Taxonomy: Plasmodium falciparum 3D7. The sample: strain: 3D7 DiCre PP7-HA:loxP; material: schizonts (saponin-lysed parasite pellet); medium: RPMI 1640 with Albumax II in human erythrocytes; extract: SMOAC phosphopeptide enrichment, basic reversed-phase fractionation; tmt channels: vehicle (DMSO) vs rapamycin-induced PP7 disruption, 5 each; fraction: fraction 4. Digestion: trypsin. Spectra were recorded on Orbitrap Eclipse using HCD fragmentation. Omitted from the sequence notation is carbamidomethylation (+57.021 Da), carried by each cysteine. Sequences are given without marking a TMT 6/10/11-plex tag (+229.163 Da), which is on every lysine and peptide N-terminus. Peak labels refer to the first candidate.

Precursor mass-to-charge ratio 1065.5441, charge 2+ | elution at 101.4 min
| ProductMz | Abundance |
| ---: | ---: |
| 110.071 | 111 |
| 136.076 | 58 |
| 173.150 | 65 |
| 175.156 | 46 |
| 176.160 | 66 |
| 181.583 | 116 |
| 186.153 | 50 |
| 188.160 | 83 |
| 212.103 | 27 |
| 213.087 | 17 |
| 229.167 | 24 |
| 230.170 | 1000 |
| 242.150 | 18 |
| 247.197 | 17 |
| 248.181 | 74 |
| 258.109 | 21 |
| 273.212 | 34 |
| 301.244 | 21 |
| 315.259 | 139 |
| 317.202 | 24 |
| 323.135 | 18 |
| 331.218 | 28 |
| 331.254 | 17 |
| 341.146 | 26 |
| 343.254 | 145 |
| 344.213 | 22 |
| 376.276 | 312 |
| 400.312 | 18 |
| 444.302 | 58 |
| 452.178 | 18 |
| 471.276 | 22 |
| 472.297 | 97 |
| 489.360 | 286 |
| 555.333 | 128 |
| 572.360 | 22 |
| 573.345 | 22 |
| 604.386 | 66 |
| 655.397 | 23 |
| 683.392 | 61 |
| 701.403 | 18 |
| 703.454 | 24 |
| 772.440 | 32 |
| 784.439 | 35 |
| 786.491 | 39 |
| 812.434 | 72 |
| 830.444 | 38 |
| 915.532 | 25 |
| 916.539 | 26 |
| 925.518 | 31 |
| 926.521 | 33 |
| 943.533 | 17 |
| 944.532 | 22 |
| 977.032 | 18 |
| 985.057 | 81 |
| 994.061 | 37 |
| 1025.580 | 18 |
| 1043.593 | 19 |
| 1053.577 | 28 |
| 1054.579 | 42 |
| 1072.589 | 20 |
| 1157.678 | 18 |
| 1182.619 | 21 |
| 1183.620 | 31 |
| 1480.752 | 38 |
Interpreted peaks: 230.170 tag ion | 315.259 a1 | 343.254 b1 | 376.276 y1 | 444.302 a2 | 472.297 b2 | 489.360 y2 | 555.333 b3-H3PO4 | 604.386 y3 | 683.392 b4-H3PO4 | 703.454 y4 | 786.491 y5-CH4SO | 812.434 b5-H3PO4 | 915.532 y6-CH4SO | 916.539 y6-CH4SO 13C | 925.518 b6-H3PO4 | 926.521 b6-H3PO4 13C | 1043.593 y7-CH4SO | 1053.577 b7-H3PO4 | 1182.619 b8-H3PO4
ID: IET[Phospho]QELQEM[Oxidation]VDIK (0.99)
Elemental formula: C83[13C]8H155N18[15N]2O33PS; Calculated mass: 2129.0733 Da; Error: +0.2 ppm; Matched intensity: 62%; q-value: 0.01; Source protein: Repetitive organellar protein (ROPE, O96133); Residues: 485-497